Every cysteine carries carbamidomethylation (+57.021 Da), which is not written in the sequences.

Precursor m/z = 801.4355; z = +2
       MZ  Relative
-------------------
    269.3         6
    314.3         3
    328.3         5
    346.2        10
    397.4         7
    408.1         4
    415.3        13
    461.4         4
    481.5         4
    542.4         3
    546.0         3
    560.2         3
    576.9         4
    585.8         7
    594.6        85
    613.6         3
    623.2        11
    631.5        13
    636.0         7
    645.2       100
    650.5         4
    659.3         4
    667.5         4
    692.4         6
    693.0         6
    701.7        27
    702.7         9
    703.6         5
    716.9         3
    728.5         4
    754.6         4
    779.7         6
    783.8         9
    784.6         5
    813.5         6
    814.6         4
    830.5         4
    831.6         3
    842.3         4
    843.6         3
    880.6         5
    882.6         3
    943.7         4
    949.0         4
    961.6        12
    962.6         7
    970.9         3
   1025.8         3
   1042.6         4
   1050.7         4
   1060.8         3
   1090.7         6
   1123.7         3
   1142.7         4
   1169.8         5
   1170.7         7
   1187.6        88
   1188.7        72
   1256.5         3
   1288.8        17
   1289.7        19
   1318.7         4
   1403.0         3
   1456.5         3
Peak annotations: 346.2 is y3+ +KAK; 461.4 is y4+ +D; 631.5 is y6+ +AV; 830.5 is y8+ +QA; 961.6 is y9+ +M; 481.5 is y9++; 1090.7 is y10+ +E; 546.0 is y10++; 1187.6 is y11+ +P; 594.6 is y11++; 1288.8 is y12+ +T; 645.2 is y12++; 701.7 is y13++ +I; 314.3 is b3+ +SLI; 415.3 is b4+ +T; 1042.6 is b10+; 328.3 is y3-H2O+; 542.4 is y5-H2O+; 813.5 is y8-NH3+; 1169.8 is y11-H2O+; 1170.7 is y11-NH3+; 397.4 is b4-H2O+; 623.2 is b6-H2O+; 754.6 is b7-H2O+; 882.6 is b8-H2O+; 1123.7 is b11-H2O+; 962.6 is y9+ isotope; 1188.7 is y11+ isotope
First choice: SLITPEMQAAVDKAK
Estimated probability: 0.99
Modified residues: none | Calculated mass: 1600.8494 Da | Precursor mass error: +4.4 ppm | Intensity explained: 75% | Bonds covered: 10 of 14 | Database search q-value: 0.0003 | Order not shown by the fragments: S1-L2, Q8-A9, K13-K15

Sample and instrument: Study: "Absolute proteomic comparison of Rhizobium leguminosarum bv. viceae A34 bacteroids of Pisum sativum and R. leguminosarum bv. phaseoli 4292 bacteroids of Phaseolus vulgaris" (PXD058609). The sample: material: root nodule bacteroids. Proteins were proteolysed with trypsin. These are CID spectra acquired on LTQ Orbitrap. Fragment masses are of low resolution, good to about 0.5 m/z.